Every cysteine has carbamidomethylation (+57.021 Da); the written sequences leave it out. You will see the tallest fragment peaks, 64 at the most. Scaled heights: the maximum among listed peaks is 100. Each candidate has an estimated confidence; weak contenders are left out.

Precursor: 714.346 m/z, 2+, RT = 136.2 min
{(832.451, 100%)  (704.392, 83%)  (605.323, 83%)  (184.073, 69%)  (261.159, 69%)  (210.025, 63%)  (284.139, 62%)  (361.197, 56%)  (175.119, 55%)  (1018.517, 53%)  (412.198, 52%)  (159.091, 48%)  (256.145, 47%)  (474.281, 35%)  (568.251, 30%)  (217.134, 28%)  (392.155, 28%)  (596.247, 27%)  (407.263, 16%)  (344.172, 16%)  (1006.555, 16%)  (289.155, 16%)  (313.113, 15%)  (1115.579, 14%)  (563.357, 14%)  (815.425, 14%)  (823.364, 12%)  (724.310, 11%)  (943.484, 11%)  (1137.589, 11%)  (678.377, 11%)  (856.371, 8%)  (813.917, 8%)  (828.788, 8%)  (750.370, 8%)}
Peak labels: y1+ +R (175.119); y2+ +W (361.197); y3+ +I (474.281); y4+ +M (605.323); y5+ +V (704.392); y6+ +Q (832.451); y7+ +W (1018.517); y8+ +P (1115.579); b4+ (313.113); b6+ +PW (596.247); b7+ +Q (724.310); b8+ +V (823.364); y2-NH3+ (344.172); y6-NH3+ (815.425); b5-H2O+ (392.155); a6+ (568.251); internal PW-CO (256.145); internal PW (284.139); internal PWQ (412.198); imm W (159.091)
Hits:
1. [Gln->pyro-Glu]-QGGSPWQVMIWR (0.50)
2. [Gln->pyro-Glu]-QGGSPWQVMLWR (0.50)
I/L variants: identical fragment masses.
Measured neutral mass: 1426.677 Da

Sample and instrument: Biological source: Salmo salar. Sample details: material: blood plasma. Proteins were digested with trypsin. The peptides were measured on Q Exactive.